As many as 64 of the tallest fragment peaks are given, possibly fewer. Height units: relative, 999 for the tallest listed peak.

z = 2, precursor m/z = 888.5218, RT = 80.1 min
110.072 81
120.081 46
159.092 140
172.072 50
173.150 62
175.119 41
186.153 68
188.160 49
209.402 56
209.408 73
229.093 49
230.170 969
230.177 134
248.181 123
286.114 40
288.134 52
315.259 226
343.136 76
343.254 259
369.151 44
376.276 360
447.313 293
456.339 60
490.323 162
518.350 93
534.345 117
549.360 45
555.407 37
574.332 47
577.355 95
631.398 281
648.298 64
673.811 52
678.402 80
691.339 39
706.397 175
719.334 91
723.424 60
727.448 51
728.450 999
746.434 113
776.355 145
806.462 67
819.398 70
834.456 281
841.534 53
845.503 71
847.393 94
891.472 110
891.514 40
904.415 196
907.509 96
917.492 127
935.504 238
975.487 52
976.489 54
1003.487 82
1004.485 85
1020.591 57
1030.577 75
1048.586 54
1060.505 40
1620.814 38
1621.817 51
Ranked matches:
1. [TMT6plex]-IFSEQTIPPSAK[TMT6plex] (0.99)
Modifications: a TMT 6/10/11-plex tag on the N-terminus and a TMT 6/10/11-plex tag on K12
Chemical formula: C76[13C]8H136N16[15N]2O23
Precursor error: +3.1 ppm
Intensity explained: 63%
Bond coverage: 11 of 11
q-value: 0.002
Termini: one end was not made by the enzyme
Interpreted peaks: Imm-F at 120.081, intact tag at 230.170, a1 at 315.259, b1 at 343.254, y1 at 376.276, y2 at 447.313, b2 at 490.323, y3 at 534.345, a3 at 549.360, b3 at 577.355, y4 at 631.398, a4 at 678.402, b4 at 706.397, y5 at 728.450, a5 at 806.462, b5 at 834.456, y6 at 841.534, a6 at 907.509, b6-H2O at 917.492, b6 at 935.504, a7 at 1020.591, b7-H2O at 1030.577, b7 at 1048.586

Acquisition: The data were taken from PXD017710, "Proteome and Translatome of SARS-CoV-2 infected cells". Organism of origin: Homo sapiens. Experimental condition: run type: fraction series; material: cells; fraction: 6. Protein digestion was performed with trypsin. Data were collected with HCD fragmentation on Q Exactive HF.